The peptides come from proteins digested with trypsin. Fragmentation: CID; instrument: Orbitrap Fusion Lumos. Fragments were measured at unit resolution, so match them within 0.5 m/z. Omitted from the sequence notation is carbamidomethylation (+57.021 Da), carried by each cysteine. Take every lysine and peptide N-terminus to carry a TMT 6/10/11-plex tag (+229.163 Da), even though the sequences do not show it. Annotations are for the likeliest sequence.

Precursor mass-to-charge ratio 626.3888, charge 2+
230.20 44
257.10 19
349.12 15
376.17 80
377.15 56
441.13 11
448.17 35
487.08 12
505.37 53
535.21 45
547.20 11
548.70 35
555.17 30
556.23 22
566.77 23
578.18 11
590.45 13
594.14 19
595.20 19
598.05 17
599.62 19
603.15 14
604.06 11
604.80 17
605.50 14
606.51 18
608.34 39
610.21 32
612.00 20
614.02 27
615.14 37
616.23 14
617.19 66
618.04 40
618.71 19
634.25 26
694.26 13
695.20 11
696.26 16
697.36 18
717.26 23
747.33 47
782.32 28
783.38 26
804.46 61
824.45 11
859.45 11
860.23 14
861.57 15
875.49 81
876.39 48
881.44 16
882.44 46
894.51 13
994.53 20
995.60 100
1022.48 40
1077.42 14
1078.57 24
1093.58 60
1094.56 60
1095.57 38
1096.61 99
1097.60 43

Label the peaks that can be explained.
ion	m/z
y1 +K	376.17
y2 +E	505.37
y4 +VI	717.26
y5 +S	804.46
y6 +A	875.49
b2 +FA	448.17
b3 +S	535.21
b4 +V	634.25
b5 +I	747.33
a1	349.12
parent-H2O 2+	617.19

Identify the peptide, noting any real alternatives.
FASVIEK
Conf.: 0.99

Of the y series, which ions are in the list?
y1, y2, y4, y5 and y6.

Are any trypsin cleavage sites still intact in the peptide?
No missed cleavages.

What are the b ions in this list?
b2, b3, b4 and b5.

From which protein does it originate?
Adhesion G protein-coupled receptor E1 (ADGRE1, A0A287BBA6), residues 1140 to 1146; the same sequence is also encoded elsewhere (other genes: 3).